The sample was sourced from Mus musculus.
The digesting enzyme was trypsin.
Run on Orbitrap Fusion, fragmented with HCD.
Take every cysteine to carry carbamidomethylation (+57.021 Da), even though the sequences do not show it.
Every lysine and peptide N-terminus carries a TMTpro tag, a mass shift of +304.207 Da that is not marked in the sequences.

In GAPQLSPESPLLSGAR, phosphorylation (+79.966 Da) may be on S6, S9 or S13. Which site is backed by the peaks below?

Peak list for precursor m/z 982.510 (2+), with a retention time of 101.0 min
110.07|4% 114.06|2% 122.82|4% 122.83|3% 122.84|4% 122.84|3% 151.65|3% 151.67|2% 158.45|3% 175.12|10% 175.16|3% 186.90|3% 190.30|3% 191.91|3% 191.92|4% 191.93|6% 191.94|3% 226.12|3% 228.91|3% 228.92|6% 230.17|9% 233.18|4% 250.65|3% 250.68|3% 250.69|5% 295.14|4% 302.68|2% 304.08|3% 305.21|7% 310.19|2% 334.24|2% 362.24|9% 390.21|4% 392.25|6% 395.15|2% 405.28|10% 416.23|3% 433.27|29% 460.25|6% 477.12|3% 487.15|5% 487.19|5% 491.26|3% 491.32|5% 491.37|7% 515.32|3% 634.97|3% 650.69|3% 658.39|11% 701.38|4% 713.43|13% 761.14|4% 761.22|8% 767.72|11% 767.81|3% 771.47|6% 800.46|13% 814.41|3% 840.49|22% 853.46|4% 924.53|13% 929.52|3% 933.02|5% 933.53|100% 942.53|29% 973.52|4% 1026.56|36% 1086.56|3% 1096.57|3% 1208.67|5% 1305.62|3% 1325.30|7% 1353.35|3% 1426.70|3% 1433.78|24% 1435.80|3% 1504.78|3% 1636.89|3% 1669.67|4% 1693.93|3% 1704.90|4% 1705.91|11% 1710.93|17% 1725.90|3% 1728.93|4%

S6 is the modified position, so the peptide reads GAPQLS(+79.97)PESPLLSGAR. y8 at 800.46 and y10 at 1026.56 can be explained by S6 but not by S9. The evidence from y7 at 713.43, y8 at 800.46 and y10 at 1026.56 fits S6 and not S13.

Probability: 99%
Assigned peaks: 175.12: y1, 226.12: int(PQ), 305.21: whole tag, 334.24: a1, 362.24: b1, 390.21: y4, 405.28: a2, 433.27: b2, 658.39: b4, 713.43: y7, 771.47: b5, 800.46: y8, 840.49: b6-H3PO4, 933.53: parent-H3PO4 2+, 1026.56: y10, 1208.67: y12-H3PO4, 1433.78: y14-H3PO4